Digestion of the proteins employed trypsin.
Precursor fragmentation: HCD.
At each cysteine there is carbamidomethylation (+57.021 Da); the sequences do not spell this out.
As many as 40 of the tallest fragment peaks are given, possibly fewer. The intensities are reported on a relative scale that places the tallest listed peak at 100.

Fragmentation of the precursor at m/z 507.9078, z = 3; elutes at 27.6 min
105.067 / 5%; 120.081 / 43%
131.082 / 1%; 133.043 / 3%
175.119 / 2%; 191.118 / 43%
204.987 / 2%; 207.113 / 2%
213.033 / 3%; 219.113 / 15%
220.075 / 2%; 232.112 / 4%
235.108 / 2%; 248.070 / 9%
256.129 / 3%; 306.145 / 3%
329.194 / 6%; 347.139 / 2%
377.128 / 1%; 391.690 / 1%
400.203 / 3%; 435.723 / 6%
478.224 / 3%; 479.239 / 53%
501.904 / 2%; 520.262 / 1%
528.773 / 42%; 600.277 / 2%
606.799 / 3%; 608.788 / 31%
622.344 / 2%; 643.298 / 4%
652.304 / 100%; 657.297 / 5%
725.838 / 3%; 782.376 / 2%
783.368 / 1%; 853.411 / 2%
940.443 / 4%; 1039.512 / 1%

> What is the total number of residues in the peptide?
Residue count: 14.

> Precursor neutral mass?
It is 1520.702 Da, since (m/z − 1.00728) × 3 gives that value.

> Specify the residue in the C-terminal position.
Arginine (R)

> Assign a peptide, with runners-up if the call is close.
#1 AFSCVSACGPRPGR (99%)

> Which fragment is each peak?
120.081	immonium F
133.043	immonium C(cam)
175.119	y1
191.118	a2
207.113	internal FS-CO
219.113	b2
220.075	internal SC-CO
235.108	internal FS
248.070	internal SC
306.145	b3
329.194	y3
347.139	internal SCV
391.690	y7-NH3^2
400.203	y7^2
435.723	y8^2
479.239	y9^2
501.904	p-H2O^3
520.262	y10-NH3^2
528.773	y10^2
600.277	y11-NH3^2
608.788	y11^2
622.344	y6-NH3
643.298	y12-H2O^2
652.304	y12^2
725.838	y13^2
782.376	y7-NH3
853.411	y8-NH3
940.443	y9-NH3
1039.512	y10-NH3

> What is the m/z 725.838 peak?
m/z 725.838, ion y13^2, the last 13 residues (FSCVSACGPRPGR), charge 2+.